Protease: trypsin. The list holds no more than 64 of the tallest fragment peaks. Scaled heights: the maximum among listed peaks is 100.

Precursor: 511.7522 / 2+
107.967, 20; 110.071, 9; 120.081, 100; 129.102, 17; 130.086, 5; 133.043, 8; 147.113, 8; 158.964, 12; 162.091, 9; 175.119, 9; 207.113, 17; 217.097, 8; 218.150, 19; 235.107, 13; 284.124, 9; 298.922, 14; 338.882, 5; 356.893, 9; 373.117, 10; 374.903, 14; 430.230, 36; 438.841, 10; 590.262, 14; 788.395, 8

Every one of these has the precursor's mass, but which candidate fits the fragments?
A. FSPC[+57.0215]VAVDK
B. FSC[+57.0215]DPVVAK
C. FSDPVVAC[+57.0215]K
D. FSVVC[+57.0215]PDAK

Answer: D
Matched fragment ions of the b and y series: 3 for A, 4 for B, 3 for C and 6 for D.

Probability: 99%
Assigned peaks: 120.081 (imm(F)), 430.230 (y(4)), 218.150 (y(2)), 207.113 (a(2)), 129.102 (y(1)-H2O), 590.262 (y(5)), 235.107 (b(2)), 373.117 (int(C[+57.0215]PD)), 284.124 (int(PDA)), 217.097 (b(2)-H2O), 147.113 (y(1)), 788.395 (y(7)), 133.043 (imm(C(cam))), 130.086 (y(1)-NH3)